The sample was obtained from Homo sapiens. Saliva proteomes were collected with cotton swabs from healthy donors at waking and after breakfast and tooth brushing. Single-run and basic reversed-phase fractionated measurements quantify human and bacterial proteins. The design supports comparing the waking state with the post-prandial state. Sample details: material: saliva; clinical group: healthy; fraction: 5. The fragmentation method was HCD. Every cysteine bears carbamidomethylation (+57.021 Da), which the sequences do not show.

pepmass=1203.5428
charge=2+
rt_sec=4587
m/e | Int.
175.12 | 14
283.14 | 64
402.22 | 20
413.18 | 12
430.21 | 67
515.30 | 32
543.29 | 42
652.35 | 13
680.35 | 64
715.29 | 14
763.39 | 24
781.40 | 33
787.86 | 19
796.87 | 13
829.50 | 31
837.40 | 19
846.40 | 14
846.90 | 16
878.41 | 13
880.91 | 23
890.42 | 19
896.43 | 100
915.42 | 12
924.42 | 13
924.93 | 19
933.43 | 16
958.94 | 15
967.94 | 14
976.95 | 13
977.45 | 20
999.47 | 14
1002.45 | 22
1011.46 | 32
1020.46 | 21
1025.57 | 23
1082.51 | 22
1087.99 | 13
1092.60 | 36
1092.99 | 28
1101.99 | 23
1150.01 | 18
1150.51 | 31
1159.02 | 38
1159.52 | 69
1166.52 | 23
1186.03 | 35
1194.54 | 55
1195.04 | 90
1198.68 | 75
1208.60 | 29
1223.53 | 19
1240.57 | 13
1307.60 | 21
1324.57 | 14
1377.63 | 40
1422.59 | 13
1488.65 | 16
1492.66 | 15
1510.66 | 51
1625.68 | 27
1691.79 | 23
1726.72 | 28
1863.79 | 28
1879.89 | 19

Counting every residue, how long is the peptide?
Number of residues: 23.

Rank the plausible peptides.
PGQFIHTN(+0.98)WTGHGGTVSSSSYNA
Est. probability: 99%
Alternative assignments: none

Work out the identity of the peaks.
{"y7": 715.29, "y12": 1166.52, "y13": 1223.53, "y14": 1324.57, "y15": 1510.66, "y16": 1625.68, "y17": 1726.72, "y18": 1863.79, "b3": 283.14, "b4": 430.21, "b5": 543.29, "b6": 680.35, "b7": 781.40, "b8": 896.43, "b9": 1082.51, "b11": 1240.57, "b12": 1377.63, "b15++": 796.87, "b16": 1691.79, "b16++": 846.40, "b18++": 933.43, "b19++": 976.95, "b20++": 1020.46, "b21++": 1101.99, "b22++": 1159.02, "b4-NH3": 413.18, "b7-H2O": 763.39, "b8-H2O": 878.41, "b15-H2O++": 787.86, "b16-H2O++": 837.40, "b17-H2O++": 880.91, "b18-H2O++": 924.42, "b19-H2O++": 967.94, "b20-H2O++": 1011.46, "b21-H2O++": 1092.99, "b22-H2O++": 1150.01, "b22-NH3++": 1150.51, "a4": 402.22, "a5": 515.30, "a6": 652.35, "precursor-H2O++": 1194.54, "precursor-NH3++": 1195.04, "b16++ isotope": 846.90, "b18-H2O++ isotope": 924.93, "b19++ isotope": 977.45, "b22++ isotope": 1159.52}

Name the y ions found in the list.
y7, y12, y13, y14, y15, y16, y17 and y18.

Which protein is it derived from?
6-phosphogluconate dehydrogenase, decarboxylating (PGD, P52209), residues 461 to 483.

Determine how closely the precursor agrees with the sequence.
The m/z calculates to 1203.5409, so the error is +1.6 ppm.